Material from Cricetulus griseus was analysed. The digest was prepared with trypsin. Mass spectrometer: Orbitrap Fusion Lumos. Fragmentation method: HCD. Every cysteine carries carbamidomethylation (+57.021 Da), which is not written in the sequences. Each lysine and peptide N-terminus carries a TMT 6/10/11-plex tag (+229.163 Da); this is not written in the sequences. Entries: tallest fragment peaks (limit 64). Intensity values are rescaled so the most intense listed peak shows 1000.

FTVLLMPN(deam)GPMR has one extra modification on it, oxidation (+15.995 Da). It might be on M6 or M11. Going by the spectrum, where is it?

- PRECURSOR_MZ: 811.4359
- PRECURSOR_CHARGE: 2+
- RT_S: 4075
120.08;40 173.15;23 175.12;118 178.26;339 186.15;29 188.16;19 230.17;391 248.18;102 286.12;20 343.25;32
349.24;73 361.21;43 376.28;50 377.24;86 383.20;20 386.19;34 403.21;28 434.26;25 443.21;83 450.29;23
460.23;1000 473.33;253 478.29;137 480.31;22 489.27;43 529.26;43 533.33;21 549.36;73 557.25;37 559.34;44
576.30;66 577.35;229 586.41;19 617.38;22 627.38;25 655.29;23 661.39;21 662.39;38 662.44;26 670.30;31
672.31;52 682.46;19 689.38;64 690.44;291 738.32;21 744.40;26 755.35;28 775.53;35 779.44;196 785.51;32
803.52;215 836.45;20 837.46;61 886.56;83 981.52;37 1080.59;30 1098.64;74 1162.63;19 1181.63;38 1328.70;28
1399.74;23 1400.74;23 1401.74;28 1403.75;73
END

Ion(s) y3 at 403.21, y4 at 460.23 and y6 at 672.31: match for M6, no match for M11. The modification sits at M6, so the peptide is FTVLLM(ox)PN(deam)GPMR.

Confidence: 99%
Peak assignments:
175.12,y1
403.21,y3
460.23,y4
672.31,y6
377.24,b1
478.29,b2
577.35,b3
690.44,b4
803.52,b5
1162.63,b8
386.19,y3-NH3
443.21,y4-NH3
655.29,y6-NH3
755.35,y7-CH4SO
981.52,y9-CH4SO
1080.59,y10-CH4SO
1181.63,y11-CH4SO
559.34,b3-H2O
785.51,b5-H2O
886.56,b6-CH4SO
1098.64,b8-CH4SO
349.24,a1
450.29,a2
549.36,a3
662.44,a4
775.53,a5
779.44,p-CH4SO²⁺
286.12,GPM internal
120.08,imm. F
230.17,cleaved tag